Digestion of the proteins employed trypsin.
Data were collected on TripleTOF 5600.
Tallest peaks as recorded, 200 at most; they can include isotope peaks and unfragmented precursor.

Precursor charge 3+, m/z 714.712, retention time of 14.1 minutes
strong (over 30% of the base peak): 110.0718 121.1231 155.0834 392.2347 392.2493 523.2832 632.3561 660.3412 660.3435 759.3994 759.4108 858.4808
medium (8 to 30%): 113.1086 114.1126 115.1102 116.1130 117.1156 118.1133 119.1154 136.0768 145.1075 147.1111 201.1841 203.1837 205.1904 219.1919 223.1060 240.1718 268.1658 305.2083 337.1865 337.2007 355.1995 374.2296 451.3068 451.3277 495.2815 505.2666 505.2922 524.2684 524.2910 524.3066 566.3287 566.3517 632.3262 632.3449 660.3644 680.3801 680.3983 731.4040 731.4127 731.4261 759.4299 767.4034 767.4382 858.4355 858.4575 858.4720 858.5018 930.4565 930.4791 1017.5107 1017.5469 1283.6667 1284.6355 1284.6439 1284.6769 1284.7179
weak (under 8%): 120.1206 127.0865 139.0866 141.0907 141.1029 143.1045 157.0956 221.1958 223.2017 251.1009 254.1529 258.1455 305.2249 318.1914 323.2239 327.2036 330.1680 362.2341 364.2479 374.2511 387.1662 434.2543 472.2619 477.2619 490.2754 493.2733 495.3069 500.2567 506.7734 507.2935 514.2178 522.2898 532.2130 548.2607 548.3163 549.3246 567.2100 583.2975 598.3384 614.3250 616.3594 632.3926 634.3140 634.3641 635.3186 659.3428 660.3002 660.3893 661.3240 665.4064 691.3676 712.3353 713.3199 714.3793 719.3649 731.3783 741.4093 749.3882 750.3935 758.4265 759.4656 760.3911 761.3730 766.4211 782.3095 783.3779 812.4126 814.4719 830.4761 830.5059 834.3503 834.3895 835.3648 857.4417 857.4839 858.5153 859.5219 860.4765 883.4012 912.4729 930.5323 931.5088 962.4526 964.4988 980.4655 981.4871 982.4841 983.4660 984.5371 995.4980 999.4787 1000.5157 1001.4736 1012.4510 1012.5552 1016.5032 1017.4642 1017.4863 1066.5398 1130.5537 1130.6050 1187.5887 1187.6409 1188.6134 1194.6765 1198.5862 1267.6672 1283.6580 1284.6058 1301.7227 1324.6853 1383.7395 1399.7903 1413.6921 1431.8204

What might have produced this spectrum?
1. [iTRAQ8plex]-SMHVVPGISYSNDK[iTRAQ8plex]: 99%

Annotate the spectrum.
566.3517  y2
680.3801  y3
930.4791  y5
1017.5107  y6
1130.6050  y7
1187.6409  y8
1284.6769  y9
1383.7395  y10
392.2493  b1
523.2832  b2
660.3435  b3
759.4108  b4
858.4808  b5
1012.5552  b7
506.7734  b7^2+
549.3246  y2-NH3
750.3935  y4-NH3
912.4729  y5-H2O
500.2567  y6-H2O^2+
1267.6672  y9-NH3
505.2666  b2-H2O
741.4093  b4-H2O
1194.6765  b9-H2O
364.2479  a1
495.2815  a2
632.3449  a3
731.4127  a4
258.1455  internal-GIS
268.1658  internal-PGI
355.1995  internal-PGIS
110.0718  H immonium
136.0768  Y immonium
113.1086  reporter
114.1126  reporter
115.1102  reporter
116.1130  reporter
117.1156  reporter
118.1133  reporter
119.1154  reporter
120.1206  reporter
524.2910  b2 M+1

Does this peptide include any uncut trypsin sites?
None present.